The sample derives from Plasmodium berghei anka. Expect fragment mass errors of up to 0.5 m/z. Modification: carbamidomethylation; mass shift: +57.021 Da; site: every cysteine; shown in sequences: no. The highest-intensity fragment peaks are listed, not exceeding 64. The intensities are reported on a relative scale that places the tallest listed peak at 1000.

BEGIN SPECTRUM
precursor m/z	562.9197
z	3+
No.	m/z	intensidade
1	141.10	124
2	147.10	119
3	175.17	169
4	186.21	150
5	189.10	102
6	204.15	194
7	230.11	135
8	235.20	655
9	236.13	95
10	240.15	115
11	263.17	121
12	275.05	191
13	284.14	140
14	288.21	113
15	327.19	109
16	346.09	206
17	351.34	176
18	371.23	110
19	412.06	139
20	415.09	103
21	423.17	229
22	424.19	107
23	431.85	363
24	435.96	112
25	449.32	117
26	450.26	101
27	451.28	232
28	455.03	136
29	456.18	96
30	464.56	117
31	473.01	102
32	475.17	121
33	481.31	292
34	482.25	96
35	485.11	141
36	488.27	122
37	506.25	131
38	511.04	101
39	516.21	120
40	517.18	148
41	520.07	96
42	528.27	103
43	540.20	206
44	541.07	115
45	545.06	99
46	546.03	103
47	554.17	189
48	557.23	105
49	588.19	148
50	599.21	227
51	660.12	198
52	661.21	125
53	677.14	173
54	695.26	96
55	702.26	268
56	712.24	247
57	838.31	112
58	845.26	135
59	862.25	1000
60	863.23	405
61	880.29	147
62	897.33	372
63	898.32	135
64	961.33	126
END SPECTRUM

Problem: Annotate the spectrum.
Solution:
y1	147.10
y2	284.14
y3	371.23
y3++	186.21
y4	485.11
y5	599.21
y6	712.24
y8	897.33
y8++	449.32
b2	275.05
b3	346.09
b6	677.14
b9++	488.27
b13++	702.26
y6-NH3	695.26
b5-NH3	546.03
b6-NH3	660.12
b5-H2O or b10++	545.06
y8 M+1	898.32

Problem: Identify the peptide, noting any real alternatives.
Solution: CNACGNIGQLNNSHK
Confidence: 99%
Could also be: -

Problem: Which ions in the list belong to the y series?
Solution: y1, y2, y3, y4, y5, y6 and y8.